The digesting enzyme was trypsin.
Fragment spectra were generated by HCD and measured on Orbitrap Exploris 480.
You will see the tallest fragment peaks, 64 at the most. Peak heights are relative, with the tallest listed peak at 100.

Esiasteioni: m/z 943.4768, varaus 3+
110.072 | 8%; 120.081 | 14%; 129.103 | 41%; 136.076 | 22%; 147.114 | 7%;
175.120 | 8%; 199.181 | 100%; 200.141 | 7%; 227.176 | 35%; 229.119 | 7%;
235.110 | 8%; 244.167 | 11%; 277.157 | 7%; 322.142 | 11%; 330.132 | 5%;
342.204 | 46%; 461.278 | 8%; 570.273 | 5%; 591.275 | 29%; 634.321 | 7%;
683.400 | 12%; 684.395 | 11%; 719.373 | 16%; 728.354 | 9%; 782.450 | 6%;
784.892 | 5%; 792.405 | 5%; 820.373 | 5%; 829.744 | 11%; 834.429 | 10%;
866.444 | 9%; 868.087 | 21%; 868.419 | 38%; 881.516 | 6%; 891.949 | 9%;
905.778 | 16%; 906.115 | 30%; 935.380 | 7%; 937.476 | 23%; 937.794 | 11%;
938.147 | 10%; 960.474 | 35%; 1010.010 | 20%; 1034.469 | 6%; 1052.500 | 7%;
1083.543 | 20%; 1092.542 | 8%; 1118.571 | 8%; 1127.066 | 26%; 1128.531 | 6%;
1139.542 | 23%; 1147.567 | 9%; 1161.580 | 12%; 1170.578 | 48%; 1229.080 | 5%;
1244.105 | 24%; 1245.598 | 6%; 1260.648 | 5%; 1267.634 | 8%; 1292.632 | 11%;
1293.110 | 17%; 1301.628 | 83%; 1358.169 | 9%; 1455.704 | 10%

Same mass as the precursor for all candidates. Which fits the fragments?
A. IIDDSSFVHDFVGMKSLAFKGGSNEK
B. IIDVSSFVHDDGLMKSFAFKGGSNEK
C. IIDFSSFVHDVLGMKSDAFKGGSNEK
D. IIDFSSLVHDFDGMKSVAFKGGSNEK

Answer: C

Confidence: 99%
Fragment matches: a2 199.181, y24++ 1301.628, y22++ 1170.578, b3 342.204, y1-H2O 129.103, y24+++ isotope 868.419, b2 227.176, y18++ 960.474, y25+++ isotope 906.115, y6 591.275, y21++ 1127.066, y23++ 1244.105, y9 937.476, y11 1139.542, y24+++ 868.087, y19++ 1010.010, y20++ 1083.543, y24-NH3++ 1293.110, y25+++ 905.778, y7 719.373, imm F 120.081, b10 1161.580, prec-NH3+++ 937.794, y24-H2O++ 1292.632, y23+++ 829.744, internal FSS 322.142, y16++ 834.429, y14 1455.704, y8 866.444, y17++ 891.949, y14++ 728.354, y25++ 1358.169, y12 1267.634, internal FS 235.110, imm H 110.072, y1 147.114, y12++ 634.321, internal ID 229.119, y10 1052.500, y11++ 570.273, b7-H2O 792.405, y15++ 784.892, b11 1260.648